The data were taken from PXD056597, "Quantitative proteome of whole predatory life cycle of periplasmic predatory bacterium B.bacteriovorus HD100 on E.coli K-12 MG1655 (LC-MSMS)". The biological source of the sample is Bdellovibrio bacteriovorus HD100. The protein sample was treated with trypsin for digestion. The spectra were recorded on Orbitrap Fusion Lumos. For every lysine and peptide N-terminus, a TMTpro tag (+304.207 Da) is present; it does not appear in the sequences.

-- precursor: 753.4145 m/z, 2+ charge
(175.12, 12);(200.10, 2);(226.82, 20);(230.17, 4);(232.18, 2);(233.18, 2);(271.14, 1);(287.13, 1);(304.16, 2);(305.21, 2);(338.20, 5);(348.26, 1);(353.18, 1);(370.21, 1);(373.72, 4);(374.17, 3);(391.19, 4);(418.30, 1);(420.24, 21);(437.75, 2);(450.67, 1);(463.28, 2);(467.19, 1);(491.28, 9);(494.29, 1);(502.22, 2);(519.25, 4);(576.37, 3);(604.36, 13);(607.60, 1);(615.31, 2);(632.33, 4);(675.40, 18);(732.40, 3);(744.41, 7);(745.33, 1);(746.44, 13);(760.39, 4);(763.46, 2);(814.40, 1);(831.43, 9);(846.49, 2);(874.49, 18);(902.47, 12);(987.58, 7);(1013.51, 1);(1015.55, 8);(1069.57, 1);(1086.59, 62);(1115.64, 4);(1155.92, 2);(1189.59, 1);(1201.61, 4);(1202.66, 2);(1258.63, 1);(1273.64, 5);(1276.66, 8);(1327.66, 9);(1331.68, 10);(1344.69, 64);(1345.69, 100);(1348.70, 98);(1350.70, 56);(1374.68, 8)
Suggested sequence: DALAAQLQSER (very high)
Formula: C57[13C]7H109N17[15N]2O22; Explained intensity: 37%; Protein match: Uncharacterized protein (Bd1797, Q6MM47); Residues: 379-389; Stretches of unproven order: none
Labelled peaks: 1086.59 = y10 | 420.24 = b1 | 675.40 = b4 | 874.49 = b6 | 746.44 = b5 | 604.36 = b3 | 175.12 = y1 | 902.47 = y8 | 831.43 = y7 | 491.28 = b2 | 1015.55 = y9 | 987.58 = b7 | 744.41 = precursor-H2O^2+ | 519.25 = y4 | 760.39 = y6 | 632.33 = y5 | 391.19 = y3 | 1115.64 = b8 | 374.17 = y3-NH3 | 576.37 = a3 | 502.22 = y4-NH3 | 305.21 = cleaved tag | 304.16 = y2 | 846.49 = a6 | 463.28 = a2 | 615.31 = y5-NH3 | 287.13 = y2-NH3 | 271.14 = internal AAQ | 370.21 = internal QLQ | 814.40 = y7-NH3 | 1069.57 = y10-NH3